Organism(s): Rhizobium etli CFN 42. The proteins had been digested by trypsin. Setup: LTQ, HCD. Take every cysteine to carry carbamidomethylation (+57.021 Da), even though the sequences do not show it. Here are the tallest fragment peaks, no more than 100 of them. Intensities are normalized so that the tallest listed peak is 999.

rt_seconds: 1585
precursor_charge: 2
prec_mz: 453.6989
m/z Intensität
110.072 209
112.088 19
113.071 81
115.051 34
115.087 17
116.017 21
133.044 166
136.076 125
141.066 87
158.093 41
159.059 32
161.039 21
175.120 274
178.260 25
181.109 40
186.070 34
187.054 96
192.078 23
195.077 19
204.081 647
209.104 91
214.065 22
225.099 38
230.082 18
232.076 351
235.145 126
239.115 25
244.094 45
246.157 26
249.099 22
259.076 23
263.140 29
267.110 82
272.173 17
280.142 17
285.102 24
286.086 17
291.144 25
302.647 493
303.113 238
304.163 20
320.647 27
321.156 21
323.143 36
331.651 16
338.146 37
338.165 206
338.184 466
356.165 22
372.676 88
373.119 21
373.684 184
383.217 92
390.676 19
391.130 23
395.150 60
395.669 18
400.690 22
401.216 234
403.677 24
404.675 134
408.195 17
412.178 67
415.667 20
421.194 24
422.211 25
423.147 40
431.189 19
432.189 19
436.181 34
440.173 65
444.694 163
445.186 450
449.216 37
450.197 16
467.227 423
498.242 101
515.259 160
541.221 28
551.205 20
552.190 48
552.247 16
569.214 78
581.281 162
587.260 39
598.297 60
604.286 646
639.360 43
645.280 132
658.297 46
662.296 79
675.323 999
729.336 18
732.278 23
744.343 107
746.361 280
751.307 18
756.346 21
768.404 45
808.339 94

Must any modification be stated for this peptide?
Nope.

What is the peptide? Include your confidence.
CAAHEYR
Match probability: 0.99
Next best: none close

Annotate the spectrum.
y(5)+ (675.323), a(2)+ (204.081), y(4)+ (604.286), y(4)++ (302.647), y(2)+ (338.184), prec-NH3++ (445.186), y(3)+ (467.227), b(2)+ (232.076), y(6)+ (746.361), y(1)+ (175.120), b(3)+ (303.113), imm. H (110.072), y(5)++ (338.165), y(6)++ (373.684), a(1)+ (133.044), prec-H2O++ (444.694), imm. Y (136.076), internal AH (209.104), internal HE (267.110), b(5)+ (569.214), a(4)+ (412.178), b(4)+ (440.173), y(5)-NH3+ (658.297), y(1)-NH3+ (158.093), internal AH-CO (181.109), y(4)-NH3+ (587.260), internal AHE (338.146), y(3)-H2O+ (449.216), a(5)+ (541.221), internal HE-CO (239.115), b(3)-H2O+ (285.102), b(6)+ (732.278), internal HE-H2O (249.099), b(2)-H2O+ (214.065), y(2)-NH3+ (321.156), b(5)-H2O+ (551.205), imm. R-NH3 (112.088), y(6)-NH3+ (729.336), internal AAH (280.142), y(3)-NH3+ (450.197)
Likely also present: GGEM[+15.9949]NPER (2+, m/z 453.19): b(2)+ (115.051), b(3)+ (244.094), y(2)+ (304.163), b(4)+ (391.130), y(3)+ (401.216), y(4)+ (515.259), y(5)+ (662.296)